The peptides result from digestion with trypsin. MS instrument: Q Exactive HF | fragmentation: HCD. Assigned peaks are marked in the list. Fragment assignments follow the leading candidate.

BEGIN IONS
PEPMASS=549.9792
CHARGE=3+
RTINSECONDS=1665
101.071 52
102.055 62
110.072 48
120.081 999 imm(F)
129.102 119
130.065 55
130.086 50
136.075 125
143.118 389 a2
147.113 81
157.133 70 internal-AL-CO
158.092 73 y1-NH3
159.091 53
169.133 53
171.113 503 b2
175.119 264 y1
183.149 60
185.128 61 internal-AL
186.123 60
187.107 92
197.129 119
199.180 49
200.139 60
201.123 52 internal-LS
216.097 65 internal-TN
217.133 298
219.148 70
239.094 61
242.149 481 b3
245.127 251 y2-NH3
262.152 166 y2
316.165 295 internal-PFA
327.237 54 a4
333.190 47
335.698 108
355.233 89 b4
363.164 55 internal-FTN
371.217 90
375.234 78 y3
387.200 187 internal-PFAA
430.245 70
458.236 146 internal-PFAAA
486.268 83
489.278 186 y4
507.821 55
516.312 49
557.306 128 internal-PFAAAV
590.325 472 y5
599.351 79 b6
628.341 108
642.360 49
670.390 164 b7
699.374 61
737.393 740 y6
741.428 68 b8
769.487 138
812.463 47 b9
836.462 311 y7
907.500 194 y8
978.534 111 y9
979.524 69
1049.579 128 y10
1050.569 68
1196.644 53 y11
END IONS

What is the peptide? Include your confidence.
VAALPFAAAVFTNLSR
Certainty: 99%
Not ruled out: nothing close

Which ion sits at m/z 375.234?
The ion observed at m/z 375.234 is y3. It represents the last 3 residues (LSR), charge 1+.

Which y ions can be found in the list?
y1, y2, y3, y4, y5, y6, y7, y8, y9, y10 and y11.

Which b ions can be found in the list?
b2, b3, b4, b6, b7, b8 and b9.

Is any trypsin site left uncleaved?
Count: 0.